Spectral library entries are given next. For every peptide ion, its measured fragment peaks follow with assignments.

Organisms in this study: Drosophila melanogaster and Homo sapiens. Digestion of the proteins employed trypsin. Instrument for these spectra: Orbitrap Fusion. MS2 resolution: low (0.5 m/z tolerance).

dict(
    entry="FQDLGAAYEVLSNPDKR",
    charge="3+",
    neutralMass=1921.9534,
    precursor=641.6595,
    ions=[(120.05, 100, "immonium F"), (121.05, 7), (129.04, 12), (130.00, 8), (136.09, 23, "immonium Y"), (147.04, 6), (165.07, 43), (175.08, 14, "y(1)"), (201.07, 8), (227.05, 6), (229.05, 7), (242.06, 10), (244.09, 9), (259.03, 18, "b(2)-NH3"), (276.09, 27, "b(2)"), (286.06, 12, "y(2)-NH3"), (293.10, 6), (303.13, 33, "y(2)"), (304.12, 7), (315.10, 7, "y(5)++"), (357.03, 11), (358.39, 6), (362.19, 7), (374.12, 6, "b(3)-NH3"), (391.05, 22, "b(3)"), (392.06, 7, "b(3) iso1"), (397.11, 6), (428.07, 8), (464.96, 6, "y(8)++"), (476.17, 6, "a(4)"), (515.25, 15, "y(4)"), (516.10, 5, "y(4) iso1"), (539.05, 6), (586.73, 14), (591.21, 7), (610.52, 9, "y(10)++"), (629.15, 16, "y(5)"), (630.18, 9), (636.00, 7), (646.30, 15, "y(11)++"), (647.08, 7), (681.81, 8, "y(12)++"), (710.40, 42, "y(13)++"), (711.18, 5), (716.21, 30, "y(6)"), (717.19, 15, "y(6) iso1"), (766.56, 7), (767.20, 16, "y(14)++"), (812.29, 5, "y(7)-NH3"), (819.30, 6), (824.54, 57, "y(15)++"), (825.41, 10), (829.25, 35, "y(7)"), (830.26, 15, "y(7) iso1"), (832.31, 7), (841.83, 6), (863.76, 6), (880.00, 22), (928.31, 19, "y(8)"), (929.34, 12, "y(8) iso1"), (1057.36, 15, "y(9)"), (1058.37, 10, "y(9) iso1"), (1059.32, 5), (1220.44, 8, "y(10)")]
)
Confidence: near certain, 99%

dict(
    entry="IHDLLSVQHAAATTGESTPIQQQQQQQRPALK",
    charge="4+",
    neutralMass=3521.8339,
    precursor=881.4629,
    ions=[(110.19, 15, "immonium H"), (166.01, 29), (223.10, 15, "a(2)"), (234.07, 41), (242.02, 17), (251.11, 61, "b(2)"), (366.11, 32, "b(3)"), (428.29, 23, "y(4)"), (479.12, 21, "b(4)"), (522.28, 22, "b(9)++"), (523.17, 18), (536.79, 18), (557.85, 35, "b(10)++"), (592.28, 18, "b(5)"), (593.39, 38, "b(11)++"), (628.86, 30, "b(12)++"), (644.10, 31, "b(19)+++"), (679.34, 17, "b(6)"), (713.27, 15), (716.53, 17), (738.63, 24), (741.11, 16, "y(12)++"), (778.20, 18), (809.42, 25), (815.52, 96), (823.03, 15, "b(16)++"), (840.01, 22), (844.67, 28), (845.97, 43, "y(14)++"), (846.83, 15), (851.41, 15), (853.25, 82), (864.26, 24), (872.49, 44), (873.39, 55, "y(24)+++"), (876.17, 97), (877.36, 28), (878.41, 15), (907.41, 20), (908.42, 20), (910.22, 16), (934.23, 18), (940.23, 26, "y(16)++"), (975.31, 15), (1004.97, 15, "y(17)++"), (1015.70, 37, "y(28)+++"), (1021.64, 15), (1031.15, 37), (1032.91, 47, "y(18)++ or b(28)+++"), (1033.93, 19), (1048.16, 17), (1053.53, 25, "y(29)+++"), (1054.18, 16), (1083.54, 35, "y(19)++"), (1084.52, 16), (1085.78, 17), (1091.69, 100, "y(30)+++"), (1092.51, 34), (1107.39, 45), (1117.29, 18), (1134.13, 32, "y(20)++"), (1135.03, 19), (1169.55, 17, "y(21)++"), (1205.19, 24, "y(22)++ or b(23)-H2O++")]
)
Confidence: near certain, 99%